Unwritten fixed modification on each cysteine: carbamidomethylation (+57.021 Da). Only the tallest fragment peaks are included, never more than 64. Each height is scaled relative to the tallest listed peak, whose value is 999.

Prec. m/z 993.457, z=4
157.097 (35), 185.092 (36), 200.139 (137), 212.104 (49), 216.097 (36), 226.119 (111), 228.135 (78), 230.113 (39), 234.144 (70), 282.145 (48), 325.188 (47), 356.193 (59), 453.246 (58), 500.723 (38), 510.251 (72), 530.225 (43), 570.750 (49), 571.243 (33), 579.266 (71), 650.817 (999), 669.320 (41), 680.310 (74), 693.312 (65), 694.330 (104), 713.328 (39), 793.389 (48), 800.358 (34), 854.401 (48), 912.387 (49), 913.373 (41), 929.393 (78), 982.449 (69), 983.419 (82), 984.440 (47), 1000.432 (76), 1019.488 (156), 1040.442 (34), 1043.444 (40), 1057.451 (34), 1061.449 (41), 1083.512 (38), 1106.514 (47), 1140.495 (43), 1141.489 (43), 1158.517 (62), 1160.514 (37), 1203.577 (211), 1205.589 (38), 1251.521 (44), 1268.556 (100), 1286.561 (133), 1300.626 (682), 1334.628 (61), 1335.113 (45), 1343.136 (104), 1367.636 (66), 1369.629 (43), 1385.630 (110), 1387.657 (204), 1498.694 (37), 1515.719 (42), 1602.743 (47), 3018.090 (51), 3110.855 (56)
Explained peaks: 157.097 internal SP-CO; 185.092 internal SP; 200.139 a2; 212.104 internal TQ-H2O; 216.097 internal SQ; 226.119 internal QP; 228.135 b2; 230.113 internal TQ; 234.144 y2; 282.145 internal SPP; 325.188 internal PQV; 356.193 b3; 453.246 internal QPQV; 510.251 y9^2; 579.266 y5; 650.817 y12^2; 669.320 internal PQVQTD; 680.310 y6; 694.330 y13^2; 713.328 b6; 793.389 y7; 800.358 b7; 912.387 b8-NH3; 929.393 b8; 983.419 b9-NH3; 1000.432 b9; 1019.488 y9; 1040.442 b10-NH3; 1057.451 b10; 1106.514 y10; 1140.495 b11-H2O; 1141.489 b11-NH3; 1158.517 b11; 1203.577 y11; 1268.556 b12-H2O; 1286.561 b12; 1300.626 y12; 1334.628 y25-NH3^2; 1343.136 y25^2; 1369.629 y13-H2O; 1387.657 y13; 1498.694 y14-NH3; 1515.719 y14; 1602.743 y15
Possible identities:
- NIQQDNSEAGTQPQVQTDGQQTSQSPPSPELTSEESK (99%)
Calculated monoisotopic mass: 3969.7948 Da
Bond coverage: 20 of 36
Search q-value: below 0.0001
Source protein: Heat shock protein 105 kDa (Hsph1, Q61699)
Position in protein: 531-567
Protein's organism: Mus musculus
Neutral mass: 3969.799 Da

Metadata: Taxon: Mus musculus. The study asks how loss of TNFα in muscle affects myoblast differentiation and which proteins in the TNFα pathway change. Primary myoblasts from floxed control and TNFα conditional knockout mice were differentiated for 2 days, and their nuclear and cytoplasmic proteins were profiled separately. Sample details: material: primary myoblasts; genotype: floxed control (Tnf flox); time: 2 days differentiation; extract: cytoplasmic protein fraction. Protein digestion was performed with trypsin. Run on Orbitrap Exploris 480, fragmented with HCD.